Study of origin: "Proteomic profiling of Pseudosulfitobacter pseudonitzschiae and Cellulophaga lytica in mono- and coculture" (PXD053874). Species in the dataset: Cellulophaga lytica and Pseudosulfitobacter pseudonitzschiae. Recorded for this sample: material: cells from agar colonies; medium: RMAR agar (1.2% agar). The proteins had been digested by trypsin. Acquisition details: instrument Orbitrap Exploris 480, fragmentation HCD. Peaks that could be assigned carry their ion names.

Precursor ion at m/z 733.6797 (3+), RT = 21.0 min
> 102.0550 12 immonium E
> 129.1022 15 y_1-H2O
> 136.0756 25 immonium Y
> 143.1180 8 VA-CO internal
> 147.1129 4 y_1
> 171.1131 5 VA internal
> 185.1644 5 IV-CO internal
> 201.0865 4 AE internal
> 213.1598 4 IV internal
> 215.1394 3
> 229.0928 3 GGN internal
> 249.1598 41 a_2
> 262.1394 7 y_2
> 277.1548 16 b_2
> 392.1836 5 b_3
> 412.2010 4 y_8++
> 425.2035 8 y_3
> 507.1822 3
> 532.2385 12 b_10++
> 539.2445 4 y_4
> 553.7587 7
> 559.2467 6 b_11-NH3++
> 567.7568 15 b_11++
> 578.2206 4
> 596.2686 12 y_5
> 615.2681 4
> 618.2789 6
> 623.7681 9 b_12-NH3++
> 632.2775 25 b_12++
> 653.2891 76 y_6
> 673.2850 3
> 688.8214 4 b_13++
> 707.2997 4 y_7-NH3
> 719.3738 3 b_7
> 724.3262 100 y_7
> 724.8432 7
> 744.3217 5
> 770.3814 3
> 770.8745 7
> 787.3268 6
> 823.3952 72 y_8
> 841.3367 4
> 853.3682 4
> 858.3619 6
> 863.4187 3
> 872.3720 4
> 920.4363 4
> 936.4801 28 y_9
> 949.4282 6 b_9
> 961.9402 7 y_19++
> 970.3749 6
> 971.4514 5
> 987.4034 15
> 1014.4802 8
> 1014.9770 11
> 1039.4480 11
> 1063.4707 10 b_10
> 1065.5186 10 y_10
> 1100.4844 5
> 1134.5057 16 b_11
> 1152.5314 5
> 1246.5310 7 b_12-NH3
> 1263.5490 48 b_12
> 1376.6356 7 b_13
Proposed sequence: YIDGAKADDNAEIVAGGNYDK 99%
PTMs: none; Chemical formula: C94H143N25O36; Calculated mass: 2198.0128 Da; Error: +2.1 ppm; Share of listed intensity explained: 81%; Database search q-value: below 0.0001; Organism: Cellulophaga lytica; Precursor neutral mass: 2198.017 Da; Residues whose order the peaks leave open: Y1-I2, G4-A7